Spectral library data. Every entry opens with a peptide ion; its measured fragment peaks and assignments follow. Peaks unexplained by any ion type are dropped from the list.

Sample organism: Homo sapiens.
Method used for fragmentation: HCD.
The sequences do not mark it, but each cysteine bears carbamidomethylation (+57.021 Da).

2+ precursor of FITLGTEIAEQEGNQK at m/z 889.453
120.081 49 imm. F
129.102 21 y1-H2O
130.086 15 y1-NH3
147.113 23 y1
187.144 37 IT-CO internal
215.139 24 IT internal
231.098 8 TE internal
233.165 100 a2
258.144 9 y2-NH3
261.160 55 b2
272.160 10 TLG internal
344.197 59 b3-H2O
362.207 57 b3
446.236 40 y4
575.279 20 y5
686.314 19 y6-NH3
703.339 10 y6
762.397 6 b7
814.364 9 y7-H2O
832.381 19 y7
903.418 41 y8
1016.502 17 y9
1017.508 18 y9 iso1
1145.548 13 y10
1285.598 9 y12-H2O
1286.609 10 y12-H2O iso1
1287.609 11 y12-H2O iso2
1303.618 28 y12
1304.624 34 y12 iso1
1416.690 6 y13
Estimated confidence: very strong, 99%

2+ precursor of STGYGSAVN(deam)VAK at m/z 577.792
129.103 15 y1-H2O
130.087 6 y1-NH3
136.076 100 imm. Y
147.114 22 y1
161.093 69 a2
171.077 45 b2-H2O
189.088 42 b2
193.098 49 GY-CO internal
218.151 27 y2
221.093 18 GY internal
228.099 69 b3-H2O
246.109 11 b3
286.140 8 AVN(deam) internal
317.220 25 y3
432.247 33 y4
531.316 13 y5
602.355 22 y6
689.385 22 y7
746.408 100 y8
909.473 15 y9
966.493 58 y10
Estimated confidence: very strong, 99%